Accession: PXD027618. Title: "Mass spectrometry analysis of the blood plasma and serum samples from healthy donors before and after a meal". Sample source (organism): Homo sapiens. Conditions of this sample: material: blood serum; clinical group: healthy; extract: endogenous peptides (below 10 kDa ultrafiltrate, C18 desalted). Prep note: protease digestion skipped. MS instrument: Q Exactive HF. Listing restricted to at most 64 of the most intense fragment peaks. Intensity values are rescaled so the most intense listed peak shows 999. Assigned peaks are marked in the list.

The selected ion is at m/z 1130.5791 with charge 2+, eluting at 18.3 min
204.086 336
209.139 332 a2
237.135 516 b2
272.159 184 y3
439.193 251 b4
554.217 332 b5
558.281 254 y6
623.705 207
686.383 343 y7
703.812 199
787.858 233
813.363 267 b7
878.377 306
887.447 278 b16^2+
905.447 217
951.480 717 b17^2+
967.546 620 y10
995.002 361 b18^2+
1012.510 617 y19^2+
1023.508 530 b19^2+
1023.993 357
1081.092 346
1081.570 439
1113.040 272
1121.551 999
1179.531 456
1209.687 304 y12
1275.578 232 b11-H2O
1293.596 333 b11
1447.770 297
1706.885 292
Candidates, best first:
1. HVSDDMKTHKNPALKAQSGPV, probability 0.99
Calculated mass: 2259.1430 Da; Precursor mass error: +0.3 ppm; Matched intensity: 57%; Backbone bonds with an ion: 12 of 20; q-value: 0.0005; Protein: Adenylyl cyclase-associated protein 1 (CAP1, Q01518); Order not fixed by the main ion series: H1-V2, S3-D4, M6-K7, T8-H9, K10-N11, P12-L14, P20-V21